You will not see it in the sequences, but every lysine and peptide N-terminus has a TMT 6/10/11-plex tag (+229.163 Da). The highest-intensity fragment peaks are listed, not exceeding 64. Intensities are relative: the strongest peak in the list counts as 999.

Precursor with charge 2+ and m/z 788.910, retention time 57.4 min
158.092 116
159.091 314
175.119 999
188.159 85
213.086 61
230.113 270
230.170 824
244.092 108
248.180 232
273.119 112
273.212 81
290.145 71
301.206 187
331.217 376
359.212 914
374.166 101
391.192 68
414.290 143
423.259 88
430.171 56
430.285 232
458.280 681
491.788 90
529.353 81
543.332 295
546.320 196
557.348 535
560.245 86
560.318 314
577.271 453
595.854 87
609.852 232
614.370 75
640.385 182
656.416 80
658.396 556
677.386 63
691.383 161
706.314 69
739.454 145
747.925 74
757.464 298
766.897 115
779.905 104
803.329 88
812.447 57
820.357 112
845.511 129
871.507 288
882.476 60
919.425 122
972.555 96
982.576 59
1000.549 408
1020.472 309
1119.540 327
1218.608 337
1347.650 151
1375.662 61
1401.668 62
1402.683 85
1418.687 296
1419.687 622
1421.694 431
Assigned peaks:
  175.119 y_1
  359.212 b_1
  230.170 tag ion
  458.280 b_2
  658.396 b_4
  557.348 b_3
  577.271 y_4
  1000.549 b_7
  331.217 a_1
  1218.608 y_10
  1119.540 y_9
  159.091 immonium W
  1020.472 y_8
  757.464 b_5
  871.507 b_6
  430.285 a_2
  640.385 b_4-H2O
  739.454 b_5-H2O
  919.425 y_7
  158.092 y_1-NH3
  273.119 y_2-NH3
  820.357 y_6
  244.092 int NE
  779.905 precursor-H2O(2+)
  374.166 y_3-NH3
  972.555 a_7
  803.329 y_6-NH3
  560.245 y_4-NH3
  529.353 a_3
  290.145 y_2
  706.314 y_5
  391.192 y_3
  430.171 int NEW
Best hit: EVVTVNEWTDR
Est. probability: 99%
PTMs: only the fixed ones; Theoretical neutral mass: 1575.8096 Da; Bonds covered: 10 of 10; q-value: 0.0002; Observed mass: 1575.805 Da

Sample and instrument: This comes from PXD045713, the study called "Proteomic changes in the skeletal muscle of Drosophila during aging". Sample origin: Drosophila melanogaster. Recorded for this sample: run type: fraction series; strain: w1118; material: thorax (skeletal muscle), male; mixed conditions: age 1 week and 8 weeks; fraction: 5. Digest: trypsin. Note that the data were acquired on Orbitrap Fusion with HCD fragmentation.